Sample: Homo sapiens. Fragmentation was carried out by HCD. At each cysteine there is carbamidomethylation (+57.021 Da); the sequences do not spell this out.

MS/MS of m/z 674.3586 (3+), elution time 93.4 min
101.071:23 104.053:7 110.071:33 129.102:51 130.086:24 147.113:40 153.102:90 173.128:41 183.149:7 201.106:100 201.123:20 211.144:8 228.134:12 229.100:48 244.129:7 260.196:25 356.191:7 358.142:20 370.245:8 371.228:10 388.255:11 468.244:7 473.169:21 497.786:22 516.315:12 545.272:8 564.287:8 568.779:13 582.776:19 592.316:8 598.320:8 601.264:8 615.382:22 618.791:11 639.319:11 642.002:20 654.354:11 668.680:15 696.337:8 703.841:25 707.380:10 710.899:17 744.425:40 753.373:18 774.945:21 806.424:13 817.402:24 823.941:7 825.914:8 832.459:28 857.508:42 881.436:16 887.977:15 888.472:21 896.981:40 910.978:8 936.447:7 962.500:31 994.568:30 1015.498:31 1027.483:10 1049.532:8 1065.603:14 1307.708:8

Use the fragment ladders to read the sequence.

Charge 3+ and m/z 674.3586 put the neutral mass of the precursor at 2020.054 Da.

From a start of water plus a proton (19.018), the y ions read from the C-terminal end:
y1 147.113: +128.095 = K
y2 260.196: +113.083 = L/I
y3 388.255: +128.059 = Q
y4 516.315: +128.060 = Q
y5 615.382: +99.067 = V
y6 744.425: +129.043 = E
y7 857.508: +113.083 = L/I
y8 994.568: +137.060 = H
y9 1065.603: +71.035 = A
y11 1307.708: +242.105 = a gap, perhaps N + Q
Delta mass, final y ion to intact peptide (MH+): 713.35 = residues left unassigned

b-ion series, N-terminus onward, starting at 1.007 (a proton):
b2 229.100: +228.093 = a gap, perhaps D + L/I, or E + V, or M + P, or N + N
b3 358.142: +129.042 = E
b4 473.169: +115.027 = D
b5 601.264: +128.095 = K
b? 1027.483: +426.219 = residues left unassigned

The complement of y 1307.708 lies 113.10 from b 601.264: L/I

The steps fix {228.093}EDKL{242.105}AHLEVQQLK, where a mass stands for residues that they leave open. Mass does not tell L from I, so L stands for either.

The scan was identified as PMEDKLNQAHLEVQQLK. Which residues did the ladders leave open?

- PM: calculated 228.093, observed 228.093
- NQ: calculated 242.102, observed 242.105
Whole peptide: calculated 2020.041 Da, measured 2020.054.

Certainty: 0.90
Fragment assignments: {"immonium Q": 101.071, "immonium M": 104.053, "immonium H": 110.071, "y(1)-H2O+": 129.102, "y(1)-NH3+": 130.086, "y(1)+": 147.113, "a(2)+": 201.106, "internal LN": 228.134, "b(2)+": 229.100, "internal DK": 244.129, "y(2)+": 260.196, "internal LNQ": 356.191, "b(3)+": 358.142, "y(3)-H2O+": 370.245, "y(3)-NH3+": 371.228, "y(3)+": 388.255, "b(4)+": 473.169, "y(8)++": 497.786, "y(4)+": 516.315, "b(10)++": 582.776, "y(15)+++": 598.320, "b(5)+": 601.264, "y(5)+": 615.382, "b(11)++": 639.319, "y(16)+++": 642.002, "y(11)++": 654.354, "precursor-NH3+++": 668.680, "b(6)-H2O+": 696.337, "b(12)++": 703.841, "y(12)++": 710.899, "y(6)+": 744.425, "b(13)++": 753.373, "y(13)++": 774.945, "b(14)++": 817.402, "y(14)-NH3++": 823.941, "y(14)++": 832.459, "y(7)+": 857.508, "b(15)++": 881.436, "y(15)-H2O++": 887.977, "y(15)-NH3++": 888.472, "y(15)++": 896.981, "y(16)++": 962.500, "y(8)+": 994.568, "b(9)+": 1027.483, "y(9)+": 1065.603, "y(11)+": 1307.708}